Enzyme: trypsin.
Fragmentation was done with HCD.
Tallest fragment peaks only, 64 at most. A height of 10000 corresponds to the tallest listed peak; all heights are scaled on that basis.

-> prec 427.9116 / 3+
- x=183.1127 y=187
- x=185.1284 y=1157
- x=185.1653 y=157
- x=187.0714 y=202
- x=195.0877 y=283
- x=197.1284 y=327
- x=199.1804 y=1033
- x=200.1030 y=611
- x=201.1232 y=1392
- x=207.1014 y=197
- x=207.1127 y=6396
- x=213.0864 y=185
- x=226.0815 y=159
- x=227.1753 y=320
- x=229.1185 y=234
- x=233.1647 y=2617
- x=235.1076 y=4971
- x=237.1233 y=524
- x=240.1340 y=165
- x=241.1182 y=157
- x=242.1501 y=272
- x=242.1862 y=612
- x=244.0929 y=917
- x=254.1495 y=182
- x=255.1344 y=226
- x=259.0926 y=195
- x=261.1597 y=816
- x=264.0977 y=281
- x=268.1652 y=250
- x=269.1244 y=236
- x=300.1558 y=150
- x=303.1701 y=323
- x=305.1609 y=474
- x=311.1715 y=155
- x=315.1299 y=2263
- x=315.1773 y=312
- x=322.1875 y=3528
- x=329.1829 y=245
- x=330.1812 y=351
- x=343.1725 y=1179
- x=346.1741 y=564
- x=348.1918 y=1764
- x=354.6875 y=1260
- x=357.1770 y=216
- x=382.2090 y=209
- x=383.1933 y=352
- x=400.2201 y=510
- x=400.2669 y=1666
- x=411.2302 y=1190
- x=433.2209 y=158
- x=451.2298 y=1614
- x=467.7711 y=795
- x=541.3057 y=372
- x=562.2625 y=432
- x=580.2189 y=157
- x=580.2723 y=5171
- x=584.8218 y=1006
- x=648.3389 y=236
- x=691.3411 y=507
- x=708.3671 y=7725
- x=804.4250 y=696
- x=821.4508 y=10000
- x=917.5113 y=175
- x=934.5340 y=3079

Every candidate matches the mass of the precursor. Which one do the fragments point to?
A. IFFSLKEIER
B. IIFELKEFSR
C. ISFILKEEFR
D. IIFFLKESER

Option: C; peptide: ISFILKEEFR. b and y ions matched in the spectrum: 2 for A, 2 for B, 13 for C and 3 for D.

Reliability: 99%
Annotated peaks:
m/z 183.1127: b2-18
m/z 199.1804: int IL-28
m/z 201.1232: b2
m/z 207.1127: int SF-28
m/z 227.1753: int IL
m/z 233.1647: int FI-28
m/z 235.1076: int SF
m/z 242.1862: int LK
m/z 259.0926: int EE
m/z 261.1597: int FI
m/z 305.1609: y2-17
m/z 322.1875: y2
m/z 330.1812: b3-18
m/z 346.1741: y5-17(2+)
m/z 348.1918: b3
m/z 354.6875: y5(2+)
m/z 411.2302: y6(2+)
m/z 433.2209: y3-18
m/z 451.2298: y3
m/z 467.7711: y7(2+)
m/z 541.3057: y8(2+)
m/z 562.2625: y4-18
m/z 580.2723: y4
m/z 584.8218: y9(2+)
m/z 691.3411: y5-17
m/z 708.3671: y5
m/z 804.4250: y6-17
m/z 821.4508: y6
m/z 917.5113: y7-17
m/z 934.5340: y7